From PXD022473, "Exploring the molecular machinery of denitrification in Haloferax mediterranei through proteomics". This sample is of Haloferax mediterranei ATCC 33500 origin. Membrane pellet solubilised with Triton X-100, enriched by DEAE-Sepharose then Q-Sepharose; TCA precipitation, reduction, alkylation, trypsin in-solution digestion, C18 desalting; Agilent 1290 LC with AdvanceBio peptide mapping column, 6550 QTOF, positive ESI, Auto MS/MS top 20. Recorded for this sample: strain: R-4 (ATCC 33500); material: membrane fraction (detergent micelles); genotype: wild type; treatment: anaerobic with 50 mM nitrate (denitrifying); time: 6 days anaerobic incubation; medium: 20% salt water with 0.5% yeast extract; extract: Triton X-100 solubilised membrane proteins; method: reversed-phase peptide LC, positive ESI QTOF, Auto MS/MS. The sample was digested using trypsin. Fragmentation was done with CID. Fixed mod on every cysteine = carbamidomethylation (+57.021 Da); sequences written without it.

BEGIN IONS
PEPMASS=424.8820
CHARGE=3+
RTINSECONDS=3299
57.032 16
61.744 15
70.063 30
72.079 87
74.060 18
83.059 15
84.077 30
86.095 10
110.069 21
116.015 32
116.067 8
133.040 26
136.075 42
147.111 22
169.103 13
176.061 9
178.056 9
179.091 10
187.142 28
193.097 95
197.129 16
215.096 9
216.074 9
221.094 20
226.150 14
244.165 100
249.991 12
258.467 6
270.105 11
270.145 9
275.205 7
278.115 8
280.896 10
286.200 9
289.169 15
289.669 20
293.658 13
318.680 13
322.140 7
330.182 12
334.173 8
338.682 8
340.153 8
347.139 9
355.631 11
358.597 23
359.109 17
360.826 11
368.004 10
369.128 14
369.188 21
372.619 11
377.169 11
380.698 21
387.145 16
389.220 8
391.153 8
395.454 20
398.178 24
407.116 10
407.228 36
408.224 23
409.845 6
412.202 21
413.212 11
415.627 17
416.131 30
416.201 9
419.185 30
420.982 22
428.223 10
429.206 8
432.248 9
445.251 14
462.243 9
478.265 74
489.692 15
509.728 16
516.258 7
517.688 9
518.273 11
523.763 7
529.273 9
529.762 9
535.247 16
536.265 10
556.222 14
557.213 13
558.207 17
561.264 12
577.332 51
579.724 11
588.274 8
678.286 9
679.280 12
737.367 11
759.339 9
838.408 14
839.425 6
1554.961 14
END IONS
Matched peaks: {"y_1": 147.111, "y_1^2": 74.060, "y_2": 244.165, "y_3": 407.228, "y_4": 478.265, "y_5": 577.332, "y_5^2": 289.169, "y_6": 737.367, "y_6^2": 369.188, "y_7": 838.408, "b_2": 221.094, "b_3": 322.140, "b_5": 536.265, "y_3-H2O": 389.220, "y_9-NH3^2": 518.273, "b_6-H2O": 678.286, "a_2": 193.097, "VAY internal": 334.173, "imm P": 70.063, "imm V": 72.079, "imm L/I": 86.095, "imm Y": 136.075}
What it could be: {"GYTLTCVAYPK": 0.99}
PTMs: only the fixed ones
Theoretical neutral mass: 1271.6220 Da
Share of listed intensity explained: 40%
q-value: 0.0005
From protein: (2Fe-2S)-binding protein (fdx, I3R5R2)
Protein positions: 173-183
Organism: Haloferax mediterranei
Neutral mass: 1271.624 Da
Residues the ladder does not order: G1-Y2